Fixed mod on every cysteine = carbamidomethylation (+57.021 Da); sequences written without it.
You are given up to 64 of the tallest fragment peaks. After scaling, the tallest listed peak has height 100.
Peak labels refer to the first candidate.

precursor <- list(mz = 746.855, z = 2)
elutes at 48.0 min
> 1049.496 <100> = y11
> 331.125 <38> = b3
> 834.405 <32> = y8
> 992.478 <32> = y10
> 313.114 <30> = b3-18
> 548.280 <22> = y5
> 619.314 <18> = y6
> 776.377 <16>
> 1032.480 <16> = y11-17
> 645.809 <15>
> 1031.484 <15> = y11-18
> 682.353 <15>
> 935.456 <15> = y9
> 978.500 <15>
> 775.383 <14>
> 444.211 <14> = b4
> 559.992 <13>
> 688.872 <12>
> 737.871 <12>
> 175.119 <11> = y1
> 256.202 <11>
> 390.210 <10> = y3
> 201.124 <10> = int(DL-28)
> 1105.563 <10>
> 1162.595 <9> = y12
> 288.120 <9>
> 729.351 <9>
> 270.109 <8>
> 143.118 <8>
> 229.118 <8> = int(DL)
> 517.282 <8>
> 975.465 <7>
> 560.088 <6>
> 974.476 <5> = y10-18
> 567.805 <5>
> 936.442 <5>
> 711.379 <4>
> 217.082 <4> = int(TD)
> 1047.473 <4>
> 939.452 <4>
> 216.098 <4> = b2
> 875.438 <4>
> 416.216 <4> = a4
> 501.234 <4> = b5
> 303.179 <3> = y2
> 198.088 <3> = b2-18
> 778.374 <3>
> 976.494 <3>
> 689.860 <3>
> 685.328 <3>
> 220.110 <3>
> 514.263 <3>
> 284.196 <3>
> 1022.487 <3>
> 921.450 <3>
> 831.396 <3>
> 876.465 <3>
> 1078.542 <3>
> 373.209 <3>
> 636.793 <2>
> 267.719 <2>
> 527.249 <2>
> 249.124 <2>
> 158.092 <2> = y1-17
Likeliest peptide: [Carbamyl]-ATDLGGTSQAGTSQR
Confidence: confident, 99%
Modified residues: carbamylation on the N-terminus; Elemental formula: C57H97N21O26; Monoisotopic mass: 1491.6914 Da; Matched intensity: 61%; Cleavages seen: 11 of 14; Species: Homo sapiens; Neutral mass: 1491.695 Da

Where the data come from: The biological material was derived from Homo sapiens. Experimental condition: strain: NB4; material: cells; medium: RPMI-1640; method: label-free nanoLC-MS/MS, Q Exactive, Top10 HCD. The proteins underwent trypsin digestion. Fragmentation mode: HCD.